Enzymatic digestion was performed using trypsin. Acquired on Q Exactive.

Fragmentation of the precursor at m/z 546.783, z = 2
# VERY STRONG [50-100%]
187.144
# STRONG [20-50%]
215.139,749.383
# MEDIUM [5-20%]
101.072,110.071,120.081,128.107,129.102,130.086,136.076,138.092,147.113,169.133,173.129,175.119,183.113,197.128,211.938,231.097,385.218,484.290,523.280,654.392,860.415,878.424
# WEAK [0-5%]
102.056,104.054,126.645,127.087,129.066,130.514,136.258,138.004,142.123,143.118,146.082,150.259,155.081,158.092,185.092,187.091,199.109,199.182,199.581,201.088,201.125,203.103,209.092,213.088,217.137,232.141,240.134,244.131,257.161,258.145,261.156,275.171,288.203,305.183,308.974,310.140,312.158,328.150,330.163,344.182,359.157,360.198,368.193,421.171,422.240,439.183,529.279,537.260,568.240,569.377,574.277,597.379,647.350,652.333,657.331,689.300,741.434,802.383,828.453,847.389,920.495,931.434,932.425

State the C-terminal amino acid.
K = lysine.

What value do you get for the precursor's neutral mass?
Taking the proton mass 1.00728 off the m/z and then multiplying by 2 gives 1091.551 Da.

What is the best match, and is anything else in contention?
{"TIEPETFQK": "almost certain, 99%"}

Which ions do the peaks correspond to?
Imm-Q at 101.072, Imm-E at 102.056, Imm-F at 120.081, y1-H2O at 129.102, y1-NH3 at 130.086, y1 at 147.113, a2 at 187.144, b2-H2O at 197.128, int ET-CO at 203.103, int ET-H2O at 213.088, b2 at 215.139, int ET at 231.097, y2-H2O at 257.161, y2-NH3 at 258.145, y2 at 275.171, int PET-H2O at 310.140, int PET at 328.150, b3 at 344.182, y3 at 422.240, y5 at 652.333, y6 at 749.383, y7-H2O at 860.415, y7 at 878.424

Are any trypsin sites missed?
None were missed.

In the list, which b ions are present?
b2 and b3.

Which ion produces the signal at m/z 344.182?
The signal at m/z 344.182 is annotated b3: the first 3 residues (TIE), charge 1+.